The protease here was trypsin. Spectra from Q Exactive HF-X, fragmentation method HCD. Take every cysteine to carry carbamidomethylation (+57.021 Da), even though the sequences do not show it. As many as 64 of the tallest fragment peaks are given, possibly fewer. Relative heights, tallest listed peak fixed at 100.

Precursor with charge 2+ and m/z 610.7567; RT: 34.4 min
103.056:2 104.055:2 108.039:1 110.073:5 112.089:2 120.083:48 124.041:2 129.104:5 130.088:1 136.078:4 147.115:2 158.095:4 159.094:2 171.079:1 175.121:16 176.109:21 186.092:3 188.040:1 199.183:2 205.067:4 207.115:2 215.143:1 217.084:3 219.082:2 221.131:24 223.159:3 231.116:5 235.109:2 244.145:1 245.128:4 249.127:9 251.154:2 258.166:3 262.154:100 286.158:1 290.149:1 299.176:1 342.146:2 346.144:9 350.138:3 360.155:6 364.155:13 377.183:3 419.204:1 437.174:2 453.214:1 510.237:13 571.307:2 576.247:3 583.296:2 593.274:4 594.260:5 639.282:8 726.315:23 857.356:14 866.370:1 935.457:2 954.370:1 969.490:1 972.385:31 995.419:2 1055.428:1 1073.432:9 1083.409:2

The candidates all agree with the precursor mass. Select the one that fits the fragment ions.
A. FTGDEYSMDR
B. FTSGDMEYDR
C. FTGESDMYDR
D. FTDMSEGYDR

D. b and y ions that find a matching peak: 5 for A, 6 for B, 7 for C and 11 for D.

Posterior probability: 0.99
Peak assignments:
175.121 y1+
290.149 y2+
453.214 y3+
510.237 y4+
639.282 y5+
726.315 y6+
857.356 y7+
972.385 y8+
1073.432 y9+
249.127 b2+
364.155 b3+
158.095 y1-NH3+
954.370 y8-H2O+
1055.428 y9-H2O+
231.116 b2-H2O+
346.144 b3-H2O+
221.131 a2+
217.084 internal TD
219.082 internal MS
350.138 internal EGY
437.174 internal SEGY
104.055 imm M
112.089 imm R-NH3
120.083 imm F
136.078 imm Y